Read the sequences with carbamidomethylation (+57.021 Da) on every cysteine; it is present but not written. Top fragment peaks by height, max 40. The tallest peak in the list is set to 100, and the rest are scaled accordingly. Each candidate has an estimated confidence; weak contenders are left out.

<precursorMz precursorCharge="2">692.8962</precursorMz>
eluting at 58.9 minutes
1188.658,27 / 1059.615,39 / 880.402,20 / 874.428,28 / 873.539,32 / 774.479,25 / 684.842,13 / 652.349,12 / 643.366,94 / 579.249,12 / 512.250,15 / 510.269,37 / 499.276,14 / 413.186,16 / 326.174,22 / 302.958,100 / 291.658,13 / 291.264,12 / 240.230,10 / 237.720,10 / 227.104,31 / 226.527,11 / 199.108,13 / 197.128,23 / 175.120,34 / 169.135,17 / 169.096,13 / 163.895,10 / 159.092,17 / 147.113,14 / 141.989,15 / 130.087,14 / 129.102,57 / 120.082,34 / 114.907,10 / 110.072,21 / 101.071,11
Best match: VPEWVDTVKLAK
Confidence: 99%
Close rivals: none found
Theoretical neutral mass: 1383.7762 Da
Error: +1.2 ppm
Intensity explained: 44%
Organism: Homo sapiens
Residues the ladder does not order: D6-A11
What each peak is: 129.102 -> y1-H2O; 130.087 -> y1-NH3; 147.113 -> y1; 159.092 -> Imm-W; 169.135 -> a2; 197.128 -> b2; 326.174 -> b3; 512.250 -> b4; 643.366 -> y11(2+); 774.479 -> y7; 873.539 -> y8; 1059.615 -> y9; 1188.658 -> y10

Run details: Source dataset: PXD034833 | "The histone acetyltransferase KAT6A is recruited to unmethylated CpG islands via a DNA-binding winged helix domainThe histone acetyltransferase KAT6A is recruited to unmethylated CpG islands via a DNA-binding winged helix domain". The specimen is from Homo sapiens. Recorded for this sample: strain: HEK293; material: cells; extract: FLAG immunoprecipitation. Protease: trypsin. Fragment spectra were generated by HCD and measured on Q Exactive HF.